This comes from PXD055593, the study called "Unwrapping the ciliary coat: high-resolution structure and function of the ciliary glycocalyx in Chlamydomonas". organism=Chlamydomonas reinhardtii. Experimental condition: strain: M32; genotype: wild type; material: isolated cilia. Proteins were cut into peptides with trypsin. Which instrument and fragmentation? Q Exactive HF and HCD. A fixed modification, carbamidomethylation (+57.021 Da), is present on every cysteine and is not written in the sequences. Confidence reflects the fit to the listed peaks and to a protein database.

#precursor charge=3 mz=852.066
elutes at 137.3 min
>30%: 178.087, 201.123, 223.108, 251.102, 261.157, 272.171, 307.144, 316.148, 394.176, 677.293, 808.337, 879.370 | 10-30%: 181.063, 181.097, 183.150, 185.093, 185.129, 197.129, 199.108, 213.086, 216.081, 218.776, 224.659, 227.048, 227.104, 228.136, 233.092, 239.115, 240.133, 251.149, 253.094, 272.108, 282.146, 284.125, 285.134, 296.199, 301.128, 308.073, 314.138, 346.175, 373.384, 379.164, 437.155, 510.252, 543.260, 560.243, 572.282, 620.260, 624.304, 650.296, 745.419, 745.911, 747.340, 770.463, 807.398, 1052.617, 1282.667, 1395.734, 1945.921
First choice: YSIDPTTYHFVTHLAMGPESCK
Est. probability: 0.90
Chemical formula: C114H168N28O35S2; Monoisotopic mass: 2553.1668 Da; Share of listed intensity explained: 36%; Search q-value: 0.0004
Ion assignments: 223.11 is a2+, 251.10 is b2+, 677.29 is y6+, 394.18 is y3+, 307.14 is y2+, 808.34 is y7+, 879.37 is y8+, 316.15 is int SID, 233.09 is b2-H2O+, 346.18 is b3-H2O+, 284.13 is int GPE, 314.14 is int DPT